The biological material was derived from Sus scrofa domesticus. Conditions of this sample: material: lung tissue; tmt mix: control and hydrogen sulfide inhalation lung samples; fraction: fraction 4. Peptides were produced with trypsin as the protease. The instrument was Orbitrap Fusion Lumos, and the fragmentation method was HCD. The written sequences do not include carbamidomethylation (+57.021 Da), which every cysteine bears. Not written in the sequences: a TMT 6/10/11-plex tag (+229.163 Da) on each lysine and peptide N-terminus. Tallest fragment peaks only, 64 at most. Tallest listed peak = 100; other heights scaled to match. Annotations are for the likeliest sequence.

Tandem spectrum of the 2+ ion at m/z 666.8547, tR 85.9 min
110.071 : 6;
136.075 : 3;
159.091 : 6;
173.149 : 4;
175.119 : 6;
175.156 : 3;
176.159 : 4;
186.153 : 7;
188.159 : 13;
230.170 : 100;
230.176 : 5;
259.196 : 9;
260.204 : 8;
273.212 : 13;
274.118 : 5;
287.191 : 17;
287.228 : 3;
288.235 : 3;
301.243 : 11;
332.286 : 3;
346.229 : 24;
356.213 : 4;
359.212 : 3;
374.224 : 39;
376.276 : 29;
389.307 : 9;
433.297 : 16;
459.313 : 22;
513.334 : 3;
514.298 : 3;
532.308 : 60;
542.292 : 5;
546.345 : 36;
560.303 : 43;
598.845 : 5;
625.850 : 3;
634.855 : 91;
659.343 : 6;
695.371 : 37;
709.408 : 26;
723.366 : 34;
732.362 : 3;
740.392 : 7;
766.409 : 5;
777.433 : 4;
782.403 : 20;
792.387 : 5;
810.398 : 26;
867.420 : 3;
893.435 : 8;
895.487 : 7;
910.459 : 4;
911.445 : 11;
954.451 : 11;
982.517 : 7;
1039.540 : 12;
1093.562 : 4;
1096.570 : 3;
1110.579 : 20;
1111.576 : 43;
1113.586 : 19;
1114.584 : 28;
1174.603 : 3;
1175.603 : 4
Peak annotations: y1 +K (376.276) | b1 +G (287.191) | b2 +S (374.224) | b3 +W (560.303) | b4 +Y (723.366) | b5 +S (810.398) | y2-64 (459.313) | y3-64 (546.345) | y4-64 (709.408) | y5-64 (895.487) | y6-64 (982.517) | b2-18 (356.213) | b3-18 (542.292) | b5-18 (792.387) | b6-64 (893.435) | a1 (259.196) | a2 (346.229) | a3 (532.308) | a4 (695.371) | a5 (782.403) | precursor-64(2+) (634.855) | immonium Y (136.075) | immonium W (159.091) | cleaved tag (230.170)
Potential peptides:
  GSWYSM[Oxidation]K | 99%
Modified residues: oxidation on M6
Molecular formula: C55[13C]8H95N11[15N]2O16S
Theoretical neutral mass: 1331.6950 Da
Mass error: -0.1 ppm
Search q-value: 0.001
Neutral mass: 1331.695 Da